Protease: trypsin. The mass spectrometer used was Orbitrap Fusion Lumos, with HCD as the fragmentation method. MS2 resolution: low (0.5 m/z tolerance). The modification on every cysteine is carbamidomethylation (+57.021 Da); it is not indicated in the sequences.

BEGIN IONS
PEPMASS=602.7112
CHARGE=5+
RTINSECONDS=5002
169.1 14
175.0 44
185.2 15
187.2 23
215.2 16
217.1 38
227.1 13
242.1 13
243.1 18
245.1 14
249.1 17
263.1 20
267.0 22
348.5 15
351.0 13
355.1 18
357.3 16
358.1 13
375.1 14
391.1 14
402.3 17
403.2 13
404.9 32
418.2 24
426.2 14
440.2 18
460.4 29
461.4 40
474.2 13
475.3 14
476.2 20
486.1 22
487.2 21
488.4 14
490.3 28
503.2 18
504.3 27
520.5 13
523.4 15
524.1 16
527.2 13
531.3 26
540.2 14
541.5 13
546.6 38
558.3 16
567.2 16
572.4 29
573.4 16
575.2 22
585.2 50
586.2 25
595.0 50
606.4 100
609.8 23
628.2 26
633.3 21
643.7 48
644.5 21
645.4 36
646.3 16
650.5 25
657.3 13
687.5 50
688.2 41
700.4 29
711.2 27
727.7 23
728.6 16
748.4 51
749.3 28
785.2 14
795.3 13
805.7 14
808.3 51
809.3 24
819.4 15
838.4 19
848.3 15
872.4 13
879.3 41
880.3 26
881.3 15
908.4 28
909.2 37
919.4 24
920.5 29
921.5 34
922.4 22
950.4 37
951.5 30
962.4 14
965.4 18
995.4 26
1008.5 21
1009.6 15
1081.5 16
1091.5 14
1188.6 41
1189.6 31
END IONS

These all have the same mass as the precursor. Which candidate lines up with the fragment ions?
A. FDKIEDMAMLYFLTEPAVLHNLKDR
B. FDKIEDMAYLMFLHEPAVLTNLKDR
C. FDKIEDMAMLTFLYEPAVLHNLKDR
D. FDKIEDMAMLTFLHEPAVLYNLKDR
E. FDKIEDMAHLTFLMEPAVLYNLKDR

Answer D: FDKIEDMAMLTFLHEPAVLYNLKDR. Ion matches (b and y): 25 for A, 21 for B, 27 for C, 34 for D and 26 for E.

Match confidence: confident
Assignments: y1 175.0; b2 263.1; b3 391.1; y6++ 404.9; y3 418.2; b7++ 440.2; y7++ 461.4; b4 504.3; y4 531.3; y10++ 595.0; b5 633.3; y16+++ 643.7; y5 645.4; y5 iso1 646.3; y17+++ 687.5; b6 748.4; b6 iso1 749.3; y6 808.3; y6 iso1 809.3; b7 879.3; b7 iso1 880.3; y15++ 908.4; y7 921.5; y7 iso1 922.4; b8 950.4; b17++ 995.4; b9 1081.5; y9 1091.5; y10 1188.6; y10 iso1 1189.6